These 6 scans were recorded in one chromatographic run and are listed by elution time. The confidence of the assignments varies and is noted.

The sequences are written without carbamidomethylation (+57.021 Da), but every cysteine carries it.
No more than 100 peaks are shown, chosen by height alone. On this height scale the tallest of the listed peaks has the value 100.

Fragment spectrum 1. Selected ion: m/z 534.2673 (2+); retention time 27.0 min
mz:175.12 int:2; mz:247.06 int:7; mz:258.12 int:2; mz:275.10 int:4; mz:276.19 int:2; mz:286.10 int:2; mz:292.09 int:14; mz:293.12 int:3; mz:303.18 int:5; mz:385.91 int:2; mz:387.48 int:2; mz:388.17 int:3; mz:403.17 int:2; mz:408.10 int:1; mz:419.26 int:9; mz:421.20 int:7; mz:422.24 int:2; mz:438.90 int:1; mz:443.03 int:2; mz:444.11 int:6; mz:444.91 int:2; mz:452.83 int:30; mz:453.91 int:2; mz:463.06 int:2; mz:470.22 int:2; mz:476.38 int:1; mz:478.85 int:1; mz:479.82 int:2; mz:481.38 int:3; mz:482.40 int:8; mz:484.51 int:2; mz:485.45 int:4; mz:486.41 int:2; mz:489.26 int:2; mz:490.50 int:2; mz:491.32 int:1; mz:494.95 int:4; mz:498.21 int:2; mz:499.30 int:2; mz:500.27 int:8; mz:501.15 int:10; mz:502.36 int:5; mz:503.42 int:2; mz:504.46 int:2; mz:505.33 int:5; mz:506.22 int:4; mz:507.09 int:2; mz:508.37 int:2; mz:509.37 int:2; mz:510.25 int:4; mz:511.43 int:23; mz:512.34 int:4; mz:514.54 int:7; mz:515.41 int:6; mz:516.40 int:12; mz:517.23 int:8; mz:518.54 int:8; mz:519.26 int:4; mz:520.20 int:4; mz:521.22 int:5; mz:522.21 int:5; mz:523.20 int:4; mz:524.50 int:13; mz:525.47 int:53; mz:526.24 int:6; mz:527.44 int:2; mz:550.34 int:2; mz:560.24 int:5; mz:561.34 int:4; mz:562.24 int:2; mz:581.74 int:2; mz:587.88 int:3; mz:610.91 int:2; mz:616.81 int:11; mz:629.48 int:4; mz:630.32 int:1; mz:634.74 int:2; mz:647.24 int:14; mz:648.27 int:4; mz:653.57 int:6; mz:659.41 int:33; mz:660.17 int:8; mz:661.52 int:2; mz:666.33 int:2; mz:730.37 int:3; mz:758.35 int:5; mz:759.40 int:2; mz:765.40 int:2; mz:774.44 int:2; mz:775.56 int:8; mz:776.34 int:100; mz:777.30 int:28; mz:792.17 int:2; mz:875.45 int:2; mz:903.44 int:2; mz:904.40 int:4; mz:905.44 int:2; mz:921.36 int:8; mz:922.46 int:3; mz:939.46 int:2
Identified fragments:
- 647.24: y5+
- 776.34: y6+
- 452.83: y7++
- 292.09: b2+
- 421.20: b3+
- 550.34: b4+
- 921.36: b7+
- 258.12: y2-H2O+
- 500.27: y4-H2O+
- 501.15: y4-NH3+
- 758.35: y6-H2O+
- 275.10: b2-NH3+
- 403.17: b3-H2O+
- 522.21: a4+
- 525.47: precursor-H2O++
- 422.24: b3+ M+1
- 648.27: y5+ M+1
- 777.30: y6+ M+1
- 922.46: b7+ M+1
Proposed sequence: YKEET[Formyl]IEK
Posterior probability: 90%

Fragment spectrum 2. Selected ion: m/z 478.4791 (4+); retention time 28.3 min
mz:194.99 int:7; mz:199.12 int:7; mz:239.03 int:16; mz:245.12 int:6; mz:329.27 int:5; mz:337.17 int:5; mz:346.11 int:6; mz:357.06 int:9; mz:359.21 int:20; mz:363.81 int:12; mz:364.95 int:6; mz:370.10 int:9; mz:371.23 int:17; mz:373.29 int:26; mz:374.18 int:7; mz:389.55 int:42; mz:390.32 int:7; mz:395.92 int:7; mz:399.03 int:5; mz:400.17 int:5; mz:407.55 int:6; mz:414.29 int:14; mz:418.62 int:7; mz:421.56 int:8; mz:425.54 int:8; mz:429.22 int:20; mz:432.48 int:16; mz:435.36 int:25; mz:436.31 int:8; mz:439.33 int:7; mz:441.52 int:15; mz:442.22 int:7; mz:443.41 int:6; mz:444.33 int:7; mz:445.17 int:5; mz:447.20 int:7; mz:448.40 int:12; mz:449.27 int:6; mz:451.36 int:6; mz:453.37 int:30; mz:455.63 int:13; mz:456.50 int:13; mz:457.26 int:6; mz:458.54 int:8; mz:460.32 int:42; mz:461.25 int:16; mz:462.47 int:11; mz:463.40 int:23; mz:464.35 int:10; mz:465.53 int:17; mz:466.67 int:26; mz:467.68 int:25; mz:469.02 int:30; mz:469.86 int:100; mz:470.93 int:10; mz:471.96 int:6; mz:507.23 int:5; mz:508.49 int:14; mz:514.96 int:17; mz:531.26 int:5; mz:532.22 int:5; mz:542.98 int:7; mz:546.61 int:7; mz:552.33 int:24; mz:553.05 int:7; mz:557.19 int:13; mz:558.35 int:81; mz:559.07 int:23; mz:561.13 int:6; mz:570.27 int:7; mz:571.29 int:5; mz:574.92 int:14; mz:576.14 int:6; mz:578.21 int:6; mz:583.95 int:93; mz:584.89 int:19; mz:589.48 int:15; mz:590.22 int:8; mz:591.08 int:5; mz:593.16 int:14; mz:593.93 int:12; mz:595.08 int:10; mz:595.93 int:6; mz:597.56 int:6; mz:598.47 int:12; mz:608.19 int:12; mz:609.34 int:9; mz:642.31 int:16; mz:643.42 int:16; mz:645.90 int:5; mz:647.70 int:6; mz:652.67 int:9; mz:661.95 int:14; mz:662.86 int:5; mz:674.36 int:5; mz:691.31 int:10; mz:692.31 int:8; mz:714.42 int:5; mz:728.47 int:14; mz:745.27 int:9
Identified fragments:
- 460.32: y4+
- 589.48: y5+
- 583.95: y10++
- 558.35: y14+++
- 239.03: b2+
- 370.10: b3+
- 608.19: b5+
- 745.27: b6+
- 373.29: b6++
- 661.95: b11++
- 389.55: y3+ or y10+++
- 652.67: y11++ or b11-H2O++
- 461.25: y4+ M+1
Proposed sequence: THMTHHPIS[Formyl]DHEATLR
Posterior probability: 75%

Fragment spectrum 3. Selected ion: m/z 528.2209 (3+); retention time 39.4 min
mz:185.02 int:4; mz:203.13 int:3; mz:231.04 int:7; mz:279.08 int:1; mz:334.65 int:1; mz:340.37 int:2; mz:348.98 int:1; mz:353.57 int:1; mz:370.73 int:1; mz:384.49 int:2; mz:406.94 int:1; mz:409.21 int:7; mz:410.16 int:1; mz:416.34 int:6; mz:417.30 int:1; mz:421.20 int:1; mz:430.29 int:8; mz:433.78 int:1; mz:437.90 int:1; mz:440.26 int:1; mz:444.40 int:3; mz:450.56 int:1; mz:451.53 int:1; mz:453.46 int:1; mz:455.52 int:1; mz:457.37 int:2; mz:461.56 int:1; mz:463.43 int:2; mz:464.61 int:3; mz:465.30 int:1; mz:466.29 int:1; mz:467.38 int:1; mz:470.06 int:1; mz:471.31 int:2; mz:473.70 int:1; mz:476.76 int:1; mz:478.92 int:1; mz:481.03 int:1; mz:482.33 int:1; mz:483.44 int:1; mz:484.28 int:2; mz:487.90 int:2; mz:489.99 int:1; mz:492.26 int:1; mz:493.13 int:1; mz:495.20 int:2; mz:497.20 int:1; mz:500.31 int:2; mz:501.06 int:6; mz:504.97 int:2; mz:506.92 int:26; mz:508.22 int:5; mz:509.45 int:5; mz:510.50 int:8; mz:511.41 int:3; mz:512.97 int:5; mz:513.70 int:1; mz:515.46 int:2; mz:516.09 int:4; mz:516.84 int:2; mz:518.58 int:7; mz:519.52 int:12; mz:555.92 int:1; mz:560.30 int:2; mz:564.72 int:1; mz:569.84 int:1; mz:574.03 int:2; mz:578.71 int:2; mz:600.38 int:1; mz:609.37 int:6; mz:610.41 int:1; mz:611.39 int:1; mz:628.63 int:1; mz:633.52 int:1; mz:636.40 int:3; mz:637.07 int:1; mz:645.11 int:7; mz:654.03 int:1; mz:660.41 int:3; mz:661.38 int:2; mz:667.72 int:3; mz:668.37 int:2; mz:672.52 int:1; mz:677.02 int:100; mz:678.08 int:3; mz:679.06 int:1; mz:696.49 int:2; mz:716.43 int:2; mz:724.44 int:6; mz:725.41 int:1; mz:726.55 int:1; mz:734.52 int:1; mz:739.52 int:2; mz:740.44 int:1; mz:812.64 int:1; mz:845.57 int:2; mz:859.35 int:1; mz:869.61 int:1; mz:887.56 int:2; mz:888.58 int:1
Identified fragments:
- 409.21: y3+
- 609.37: y5+
- 724.44: y6+
- 444.40: y7++
- 677.02: y11++
- 231.04: b2+
- 430.29: b7++
- 203.13: a2+
- 410.16: y3+ M+1
- 610.41: y5+ M+1
- 725.41: y6+ M+1
Proposed sequence: DDPHACYS[Formyl]TVFDK
Posterior probability: 70%
Alternatives: DDPHACYST[Formyl]VFDK, 15%

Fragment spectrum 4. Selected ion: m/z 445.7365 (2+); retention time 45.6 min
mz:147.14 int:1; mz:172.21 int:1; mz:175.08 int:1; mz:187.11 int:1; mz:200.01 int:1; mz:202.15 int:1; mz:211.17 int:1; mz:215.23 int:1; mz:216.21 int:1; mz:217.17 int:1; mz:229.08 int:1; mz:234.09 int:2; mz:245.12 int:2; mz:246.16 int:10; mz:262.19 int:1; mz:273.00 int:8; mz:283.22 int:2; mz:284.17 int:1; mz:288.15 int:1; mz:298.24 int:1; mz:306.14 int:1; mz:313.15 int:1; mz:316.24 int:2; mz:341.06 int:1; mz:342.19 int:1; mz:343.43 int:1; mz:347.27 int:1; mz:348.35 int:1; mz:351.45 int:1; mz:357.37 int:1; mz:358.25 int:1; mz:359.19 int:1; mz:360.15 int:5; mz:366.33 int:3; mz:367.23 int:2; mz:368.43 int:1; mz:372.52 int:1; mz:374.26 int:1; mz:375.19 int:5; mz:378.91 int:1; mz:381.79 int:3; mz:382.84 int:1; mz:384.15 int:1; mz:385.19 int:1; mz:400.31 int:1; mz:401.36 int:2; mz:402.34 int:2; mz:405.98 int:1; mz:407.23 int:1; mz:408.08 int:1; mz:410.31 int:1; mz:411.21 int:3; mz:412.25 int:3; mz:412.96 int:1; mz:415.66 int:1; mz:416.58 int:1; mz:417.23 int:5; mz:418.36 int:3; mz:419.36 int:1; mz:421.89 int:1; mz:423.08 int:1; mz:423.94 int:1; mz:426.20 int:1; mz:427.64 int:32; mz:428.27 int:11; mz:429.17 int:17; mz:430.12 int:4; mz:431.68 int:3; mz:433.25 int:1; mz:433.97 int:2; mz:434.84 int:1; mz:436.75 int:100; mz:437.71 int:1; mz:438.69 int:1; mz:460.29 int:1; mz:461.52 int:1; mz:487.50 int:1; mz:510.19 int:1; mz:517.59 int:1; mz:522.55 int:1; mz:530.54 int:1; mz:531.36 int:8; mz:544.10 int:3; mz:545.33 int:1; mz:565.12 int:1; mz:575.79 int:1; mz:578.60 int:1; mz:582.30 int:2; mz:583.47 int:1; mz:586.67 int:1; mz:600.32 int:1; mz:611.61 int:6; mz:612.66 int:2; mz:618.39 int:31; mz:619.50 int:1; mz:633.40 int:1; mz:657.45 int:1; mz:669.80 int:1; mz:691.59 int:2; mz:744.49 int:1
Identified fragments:
- 531.36: y5+
- 618.39: y6+
- 375.19: y7++
- 273.00: b2+
- 360.15: b3+
- 544.10: b5+
- 429.17: b4-H2O+
- 245.12: a2+
- 436.75: precursor-H2O++
- 430.12: b4-H2O+ M+1
- 619.50: y6+ M+1
Proposed sequence: [Formyl]-IMSSPLSK
Posterior probability: 90%

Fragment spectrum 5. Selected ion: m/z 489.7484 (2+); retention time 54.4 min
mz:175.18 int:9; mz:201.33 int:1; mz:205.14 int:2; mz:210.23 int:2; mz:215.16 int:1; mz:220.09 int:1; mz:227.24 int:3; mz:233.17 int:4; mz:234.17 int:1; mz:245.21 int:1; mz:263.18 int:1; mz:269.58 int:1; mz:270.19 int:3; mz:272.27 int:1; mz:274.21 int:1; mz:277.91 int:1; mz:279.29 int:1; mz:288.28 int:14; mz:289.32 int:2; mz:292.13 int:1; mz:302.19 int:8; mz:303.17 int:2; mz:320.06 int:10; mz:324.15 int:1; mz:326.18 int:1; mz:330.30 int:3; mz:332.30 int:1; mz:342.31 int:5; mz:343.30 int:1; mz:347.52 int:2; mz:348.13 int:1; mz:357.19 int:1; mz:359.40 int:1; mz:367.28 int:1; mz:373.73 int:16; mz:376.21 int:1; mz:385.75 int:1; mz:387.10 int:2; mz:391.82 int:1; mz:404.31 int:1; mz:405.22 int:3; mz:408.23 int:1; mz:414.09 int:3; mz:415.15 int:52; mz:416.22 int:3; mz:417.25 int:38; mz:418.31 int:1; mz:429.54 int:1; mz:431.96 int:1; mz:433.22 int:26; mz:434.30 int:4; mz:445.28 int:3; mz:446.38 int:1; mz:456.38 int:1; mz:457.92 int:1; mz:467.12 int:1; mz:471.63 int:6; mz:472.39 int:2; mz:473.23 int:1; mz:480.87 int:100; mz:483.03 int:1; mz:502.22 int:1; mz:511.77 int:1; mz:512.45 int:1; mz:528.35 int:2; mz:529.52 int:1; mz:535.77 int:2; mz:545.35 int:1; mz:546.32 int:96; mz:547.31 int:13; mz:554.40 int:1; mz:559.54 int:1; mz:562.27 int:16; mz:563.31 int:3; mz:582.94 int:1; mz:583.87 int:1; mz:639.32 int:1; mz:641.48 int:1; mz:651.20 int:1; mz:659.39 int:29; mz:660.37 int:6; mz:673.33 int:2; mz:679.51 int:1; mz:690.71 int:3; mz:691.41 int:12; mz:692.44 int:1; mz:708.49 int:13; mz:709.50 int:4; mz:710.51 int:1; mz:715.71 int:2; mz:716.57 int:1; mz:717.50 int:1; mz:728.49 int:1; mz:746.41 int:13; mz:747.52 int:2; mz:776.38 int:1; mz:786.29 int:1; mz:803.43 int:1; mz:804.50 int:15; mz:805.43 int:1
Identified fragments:
- 175.18: y1+
- 288.28: y2+
- 417.25: y3+
- 546.32: y4+
- 659.39: y5+
- 330.30: y5++
- 746.41: y6+
- 373.73: y6++
- 233.17: b2+
- 320.06: b3+
- 433.22: b4+
- 562.27: b5+
- 691.41: b6+
- 804.50: b7+
- 270.19: y2-H2O+
- 302.19: b3-H2O+
- 415.15: b4-H2O+
- 673.33: b6-H2O+
- 205.14: a2+
- 405.22: a4+
- 480.87: precursor-H2O++
- 418.31: y3+ M+1
- 434.30: b4+ M+1
- 547.31: y4+ M+1
- 563.31: b5+ M+1
- 660.37: y5+ M+1
- 692.44: b6+ M+1
- 747.52: y6+ M+1
- 805.43: b7+ M+1
Proposed sequence: [Formyl]-GFSLEELR
Posterior probability: 90%

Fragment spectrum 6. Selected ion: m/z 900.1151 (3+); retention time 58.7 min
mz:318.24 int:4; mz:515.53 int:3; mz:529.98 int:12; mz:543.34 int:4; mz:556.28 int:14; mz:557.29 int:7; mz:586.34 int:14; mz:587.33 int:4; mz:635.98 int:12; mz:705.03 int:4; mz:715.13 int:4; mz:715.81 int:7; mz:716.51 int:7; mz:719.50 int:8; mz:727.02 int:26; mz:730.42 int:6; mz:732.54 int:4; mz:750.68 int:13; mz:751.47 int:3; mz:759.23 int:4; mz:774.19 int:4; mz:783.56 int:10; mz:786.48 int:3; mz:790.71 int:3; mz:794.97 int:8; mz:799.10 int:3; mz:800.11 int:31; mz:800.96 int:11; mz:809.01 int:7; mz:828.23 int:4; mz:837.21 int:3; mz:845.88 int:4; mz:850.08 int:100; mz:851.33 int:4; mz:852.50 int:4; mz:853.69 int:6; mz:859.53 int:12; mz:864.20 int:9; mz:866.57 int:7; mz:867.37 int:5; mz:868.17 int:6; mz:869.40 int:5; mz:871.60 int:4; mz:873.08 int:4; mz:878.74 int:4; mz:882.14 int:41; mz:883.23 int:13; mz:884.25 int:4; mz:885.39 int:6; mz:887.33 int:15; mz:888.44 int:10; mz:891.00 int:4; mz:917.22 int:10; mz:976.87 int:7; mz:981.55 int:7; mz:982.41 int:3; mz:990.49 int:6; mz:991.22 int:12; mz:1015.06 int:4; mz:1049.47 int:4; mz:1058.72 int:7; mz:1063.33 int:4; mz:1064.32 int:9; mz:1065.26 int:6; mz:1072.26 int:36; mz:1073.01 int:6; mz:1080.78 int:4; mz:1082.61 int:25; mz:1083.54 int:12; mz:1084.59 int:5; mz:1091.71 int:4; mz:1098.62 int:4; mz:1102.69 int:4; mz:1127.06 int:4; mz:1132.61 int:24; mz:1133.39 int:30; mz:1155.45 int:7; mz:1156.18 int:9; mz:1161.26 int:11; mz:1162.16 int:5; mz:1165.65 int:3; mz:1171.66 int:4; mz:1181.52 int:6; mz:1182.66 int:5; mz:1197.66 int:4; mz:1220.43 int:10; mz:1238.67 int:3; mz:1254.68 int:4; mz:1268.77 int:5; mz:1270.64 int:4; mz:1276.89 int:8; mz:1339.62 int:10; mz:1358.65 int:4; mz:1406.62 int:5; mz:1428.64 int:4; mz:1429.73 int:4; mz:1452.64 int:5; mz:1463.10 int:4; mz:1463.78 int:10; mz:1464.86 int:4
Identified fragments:
- 556.28: y5+
- 719.50: y6+
- 866.57: y7+
- 981.55: y8+
- 1082.61: y9+
- 1181.52: y10+
- 1268.77: y11+
- 1428.64: y12+
- 529.98: b9++
- 1171.66: b10+
- 586.34: b10++
- 1270.64: b11+
- 635.98: b11++
- 809.01: b14++
- 859.53: b15++
- 917.22: b16++
- 990.49: b17++
- 1072.26: b18++
- 1156.18: b20++
- 800.11: b14-H2O++
- 1220.43: b21++ or y21++
- 982.41: y8+ M+1
- 1083.54: y9+ M+1
- 1182.66: y10+ M+1
- 1429.73: y12+ M+1
Proposed sequence: [Formyl]-TEALNHHNLLVCSVTDFYPAQIK
Posterior probability: 60%
Alternatives: T[Formyl]EALNHHNLLVCSVTDFYPAQIK, 20%

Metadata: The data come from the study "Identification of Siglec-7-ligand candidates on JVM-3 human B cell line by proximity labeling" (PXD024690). In terms of species, the sample is from Homo sapiens. Proximity labeling was used to identify Siglec-7 counterreceptor proteins on the chronic lymphocytic leukemia B cell line JVM-3. Cells were labeled with peroxidase-complexed wild-type Siglec-7-Fc or the binding-deficient Siglec-7(R124A)-Fc control, and biotinylated proteins were captured and identified by LC-MS/MS. Experimental condition: strain: JVM-3; material: cells; treatment: Siglec-7-Fc bait; extract: streptavidin pull-down of proximity-biotinylated proteins. Peptides were produced with trypsin as the protease. Acquired on LTQ Orbitrap Elite with CID. Fragments were measured at unit resolution, so match them within 0.5 m/z.